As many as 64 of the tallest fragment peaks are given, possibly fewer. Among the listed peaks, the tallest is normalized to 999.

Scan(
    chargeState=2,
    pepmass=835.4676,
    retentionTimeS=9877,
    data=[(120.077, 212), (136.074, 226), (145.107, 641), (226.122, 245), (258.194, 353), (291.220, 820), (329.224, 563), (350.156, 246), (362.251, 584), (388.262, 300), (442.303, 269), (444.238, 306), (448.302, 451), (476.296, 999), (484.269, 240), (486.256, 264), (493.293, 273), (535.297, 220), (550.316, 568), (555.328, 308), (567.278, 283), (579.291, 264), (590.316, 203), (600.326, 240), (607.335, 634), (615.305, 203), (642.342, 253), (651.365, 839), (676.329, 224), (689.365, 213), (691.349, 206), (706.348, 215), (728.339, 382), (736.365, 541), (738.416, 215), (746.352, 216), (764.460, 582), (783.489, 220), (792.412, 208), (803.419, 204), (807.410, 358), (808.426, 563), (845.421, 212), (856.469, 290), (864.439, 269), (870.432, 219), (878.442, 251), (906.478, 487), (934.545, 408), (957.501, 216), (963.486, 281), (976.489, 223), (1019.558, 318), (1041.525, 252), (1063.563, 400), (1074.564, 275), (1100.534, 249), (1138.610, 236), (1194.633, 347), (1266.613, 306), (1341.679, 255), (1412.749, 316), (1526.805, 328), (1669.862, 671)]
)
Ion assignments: 291.220 [y(1)] | 362.251 [y(2)] | 493.293 [y(3)] | 550.316 [y(4)] | 651.365 [y(5)] | 764.460 [y(6)] | 934.545 [y(8)] | 1194.633 [y(10)] | 1341.679 [y(11)] | 1412.749 [y(12)] | 258.194 [b(1)] | 476.296 [b(3)] | 607.335 [b(4)] | 807.410 [b(6)] | 906.478 [b(7)] | 1019.558 [b(8)] | 448.302 [a(3)]
Proposed peptides: {"(+144.10)-LAFMEAVLTGMAK(+144.10)": "99%"}
Formula: C70[13C]6H128N16[15N]2O19S2; Theoretical neutral mass: 1668.9187 Da; Matched intensity: 39%; Bonds covered: 12 of 12

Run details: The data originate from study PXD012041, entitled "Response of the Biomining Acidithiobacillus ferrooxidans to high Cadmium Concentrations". The biological source of the sample is Acidithiobacillus ferrooxidans ATCC 53993. Conditions of this sample: strain: ATCC 53993; material: cells; itraq mix: control (114), adapted to 100 mM CdSO4 (115), 60 min shock in 75 mM CdSO4 (116). The enzyme used for digestion was trypsin. Measurements were performed with TripleTOF 5600 as the instrument.